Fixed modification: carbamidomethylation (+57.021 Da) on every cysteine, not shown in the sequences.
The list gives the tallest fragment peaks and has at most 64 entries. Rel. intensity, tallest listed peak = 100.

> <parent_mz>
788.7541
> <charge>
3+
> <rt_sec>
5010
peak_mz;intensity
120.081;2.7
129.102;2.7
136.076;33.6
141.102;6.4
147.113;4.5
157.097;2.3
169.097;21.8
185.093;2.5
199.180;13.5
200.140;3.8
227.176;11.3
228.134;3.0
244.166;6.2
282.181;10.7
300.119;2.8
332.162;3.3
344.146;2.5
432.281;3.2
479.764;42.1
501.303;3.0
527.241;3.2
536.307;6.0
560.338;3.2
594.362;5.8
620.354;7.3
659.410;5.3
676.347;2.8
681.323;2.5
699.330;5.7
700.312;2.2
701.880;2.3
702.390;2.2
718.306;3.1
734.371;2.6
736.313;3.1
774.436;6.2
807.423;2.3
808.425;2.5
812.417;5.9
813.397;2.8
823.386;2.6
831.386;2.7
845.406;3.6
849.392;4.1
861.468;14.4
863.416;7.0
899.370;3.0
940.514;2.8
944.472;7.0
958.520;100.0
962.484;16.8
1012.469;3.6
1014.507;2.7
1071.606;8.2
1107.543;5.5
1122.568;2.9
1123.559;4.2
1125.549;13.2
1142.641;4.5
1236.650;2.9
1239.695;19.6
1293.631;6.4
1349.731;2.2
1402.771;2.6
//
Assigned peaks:
120.081  imm F
129.102  y1-H2O
136.076  imm Y
141.102  int. PA-CO
147.113  y1
157.097  int. PS-CO
169.097  int. PA
185.093  int. PS
199.180  a2
200.140  int. VQ-CO
227.176  b2
228.134  int. VQ
282.181  int. PAL
300.119  int. PSD
332.162  int. YPA
344.146  int. DEV
432.281  y4
479.764  y9++
536.307  y10++
560.338  y5
620.354  y12++
659.410  y6
701.880  y13++
734.371  b7
774.436  y7
807.423  y15-NH3++
845.406  b8-H2O
861.468  y8
863.416  b8
940.514  y9-H2O
944.472  b9-H2O
958.520  y9
962.484  b9
1071.606  y10
1107.543  b10-H2O
1125.549  b10
1142.641  y11
1239.695  y12
1293.631  b12
Possible peptides:
* LLSSAFDEVYPALPSDVQTAIK (0.99)
Modified residues: none
Calculated monoisotopic mass: 2363.2260 Da
Bond coverage: 14 of 21
Taxon: Mus musculus
Measured neutral mass: 2363.240 Da
Order not shown by the fragments: S3-D7, T19-I21

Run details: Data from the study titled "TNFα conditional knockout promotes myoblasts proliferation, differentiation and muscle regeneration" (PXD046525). Species of origin: Mus musculus. The protein sample was treated with trypsin for digestion. The instrument in this experiment was Orbitrap Exploris 480; ions were fragmented by HCD.